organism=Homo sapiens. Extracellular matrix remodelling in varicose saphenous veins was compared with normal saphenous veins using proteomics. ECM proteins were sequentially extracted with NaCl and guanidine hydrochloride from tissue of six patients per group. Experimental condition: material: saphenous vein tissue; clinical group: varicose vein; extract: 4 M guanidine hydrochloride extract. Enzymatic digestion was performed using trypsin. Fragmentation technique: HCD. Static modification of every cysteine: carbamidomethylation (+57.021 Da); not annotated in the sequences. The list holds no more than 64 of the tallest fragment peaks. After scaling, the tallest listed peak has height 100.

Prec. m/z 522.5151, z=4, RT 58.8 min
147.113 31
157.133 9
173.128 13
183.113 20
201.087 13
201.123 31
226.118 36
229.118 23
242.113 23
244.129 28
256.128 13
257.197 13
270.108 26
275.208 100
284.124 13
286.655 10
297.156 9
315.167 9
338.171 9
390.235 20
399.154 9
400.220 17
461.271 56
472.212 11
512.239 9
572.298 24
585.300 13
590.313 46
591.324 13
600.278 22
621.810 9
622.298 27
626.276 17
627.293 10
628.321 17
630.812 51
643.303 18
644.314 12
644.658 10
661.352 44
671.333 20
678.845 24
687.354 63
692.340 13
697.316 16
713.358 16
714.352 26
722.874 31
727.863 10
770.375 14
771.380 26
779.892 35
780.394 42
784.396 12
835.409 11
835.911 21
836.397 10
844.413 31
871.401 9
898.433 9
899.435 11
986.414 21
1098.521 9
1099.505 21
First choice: (carb)-LDKENALDRAEQAEADKK
Probability correct: 50%
Also possible: (carb)-LDKENAIDRAEQAEADKK, 50%
The I/L forms fit the peaks equally well.
Neutral mass: 2086.031 Da
Matched peaks, taking the likeliest candidate:
147.113 31 y1+
157.133 9 ?
173.128 13 ?
183.113 20 ?
201.087 13 int. AE
201.123 31 int. LD-CO
226.118 36 ?
229.118 23 int. LD
242.113 23 ?
244.129 28 a2+
256.128 13 b4-H2O++
257.197 13 y2-H2O+
270.108 26 ?
275.208 100 y2+
284.124 13 ?
286.655 10 y5-H2O++
297.156 9 ?
315.167 9 int. ADK
338.171 9 ?
390.235 20 y3+
399.154 9 ?
400.220 17 b3+
461.271 56 y4+
472.212 11 int. DRAE
512.239 9 b4-NH3+
572.298 24 y5-H2O+
585.300 13 b10++
590.313 46 y5+
591.324 13 ?
600.278 22 ?
621.810 9 y11-H2O++
622.298 27 y11-NH3++
626.276 17 b5-NH3+
627.293 10 ?
628.321 17 ?
630.812 51 y11++
643.303 18 b5+
644.314 12 y17+++
644.658 10 ?
661.352 44 y6+
671.333 20 ?
678.845 24 y12-NH3++
687.354 63 y12++
692.340 13 ?
697.316 16 b6-NH3+
713.358 16 ?
714.352 26 ?
722.874 31 y13++
727.863 10 ?
770.375 14 ?
771.380 26 y14-NH3++
779.892 35 y14++
780.394 42 y14++ M+1
784.396 12 ?
835.409 11 y15-H2O++
835.911 21 y15-NH3++
836.397 10 ?
844.413 31 y15++
871.401 9 ?
898.433 9 ?
899.435 11 ?
986.414 21 ?
1098.521 9 ?
1099.505 21 ?